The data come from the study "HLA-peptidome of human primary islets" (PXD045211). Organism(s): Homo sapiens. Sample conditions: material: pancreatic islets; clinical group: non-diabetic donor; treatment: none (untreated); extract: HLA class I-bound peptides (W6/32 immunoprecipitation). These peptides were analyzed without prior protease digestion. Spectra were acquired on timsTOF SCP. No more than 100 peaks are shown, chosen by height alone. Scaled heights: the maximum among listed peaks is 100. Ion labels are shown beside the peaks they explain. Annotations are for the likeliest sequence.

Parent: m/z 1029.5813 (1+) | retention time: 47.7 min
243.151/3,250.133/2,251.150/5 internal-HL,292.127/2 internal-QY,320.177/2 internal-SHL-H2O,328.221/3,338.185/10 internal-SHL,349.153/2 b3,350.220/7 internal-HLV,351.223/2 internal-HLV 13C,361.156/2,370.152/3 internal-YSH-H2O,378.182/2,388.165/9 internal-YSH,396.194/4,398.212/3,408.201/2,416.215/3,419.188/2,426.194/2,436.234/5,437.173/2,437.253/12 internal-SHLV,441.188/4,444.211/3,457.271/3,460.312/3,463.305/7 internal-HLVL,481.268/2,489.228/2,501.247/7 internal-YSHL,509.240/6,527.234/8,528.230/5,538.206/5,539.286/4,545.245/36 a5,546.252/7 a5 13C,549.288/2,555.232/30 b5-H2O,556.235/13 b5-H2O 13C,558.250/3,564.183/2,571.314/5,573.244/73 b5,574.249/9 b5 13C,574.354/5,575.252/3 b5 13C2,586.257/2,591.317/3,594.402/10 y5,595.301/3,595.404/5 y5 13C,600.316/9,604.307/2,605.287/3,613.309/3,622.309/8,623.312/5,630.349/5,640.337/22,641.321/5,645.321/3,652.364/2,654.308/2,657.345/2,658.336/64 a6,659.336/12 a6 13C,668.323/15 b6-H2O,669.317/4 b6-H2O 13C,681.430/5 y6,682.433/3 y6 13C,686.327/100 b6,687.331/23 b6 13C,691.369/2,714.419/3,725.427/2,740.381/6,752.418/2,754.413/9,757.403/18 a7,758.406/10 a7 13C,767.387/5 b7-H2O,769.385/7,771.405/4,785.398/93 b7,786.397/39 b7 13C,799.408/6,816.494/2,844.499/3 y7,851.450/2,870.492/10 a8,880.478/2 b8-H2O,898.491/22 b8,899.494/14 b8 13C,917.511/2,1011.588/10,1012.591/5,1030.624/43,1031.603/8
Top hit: GQYSHLVLL, 99%
Modifications: none
Monoisotopic mass: 1028.5655 Da
Cleavages seen: 7 of 8
Source protein: Pumilio homolog 3 (PUM3, Q15397)
Location: 397-405
Organism: Homo sapiens
Neutral mass: 1028.574 Da